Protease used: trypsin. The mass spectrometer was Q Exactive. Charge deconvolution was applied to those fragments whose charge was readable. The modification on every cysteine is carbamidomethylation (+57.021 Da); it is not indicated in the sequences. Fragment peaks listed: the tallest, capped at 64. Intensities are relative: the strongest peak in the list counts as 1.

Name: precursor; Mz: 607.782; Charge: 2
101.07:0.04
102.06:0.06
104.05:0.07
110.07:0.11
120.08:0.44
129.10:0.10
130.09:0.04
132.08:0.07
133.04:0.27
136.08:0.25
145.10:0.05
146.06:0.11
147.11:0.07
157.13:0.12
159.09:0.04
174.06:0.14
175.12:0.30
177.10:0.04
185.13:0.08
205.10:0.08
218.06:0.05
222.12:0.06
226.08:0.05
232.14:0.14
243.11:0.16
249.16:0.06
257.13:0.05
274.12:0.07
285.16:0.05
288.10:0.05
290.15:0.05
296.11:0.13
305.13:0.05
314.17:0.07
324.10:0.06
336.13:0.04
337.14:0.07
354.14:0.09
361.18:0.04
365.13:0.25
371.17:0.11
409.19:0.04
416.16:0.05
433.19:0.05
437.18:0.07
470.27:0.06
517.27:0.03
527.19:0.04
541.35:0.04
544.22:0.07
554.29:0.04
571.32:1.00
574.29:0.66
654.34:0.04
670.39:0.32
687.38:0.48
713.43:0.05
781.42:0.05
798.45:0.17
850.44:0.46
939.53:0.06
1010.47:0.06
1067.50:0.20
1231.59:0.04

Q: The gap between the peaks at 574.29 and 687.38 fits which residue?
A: The residue matching the gap of 113.09 is leucine or isoleucine (L/I), residue mass 113.08.

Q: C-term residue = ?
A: Arginine [R].

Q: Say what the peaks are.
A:
immonium F: 120.08
immonium C(cam): 133.04
immonium Y: 136.08
y1: 175.12
a2: 177.10
b2: 205.10
int(GC): 218.06
int(IGN): 285.16
y2: 290.15
int(CY-CO): 296.11
int(CY): 324.10
a3: 337.14
b3: 365.13
y4: 517.27
y5: 574.29
y6: 687.38
y7: 850.44
y8: 1010.47
y9: 1067.50

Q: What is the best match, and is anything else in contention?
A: FGCYIGNIDR (99%)

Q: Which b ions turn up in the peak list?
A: b2 and b3.

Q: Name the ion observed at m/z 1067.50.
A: The annotation at m/z 1067.50 is y9, which stands for the last 9 residues (GCYIGNIDR), charge 1+.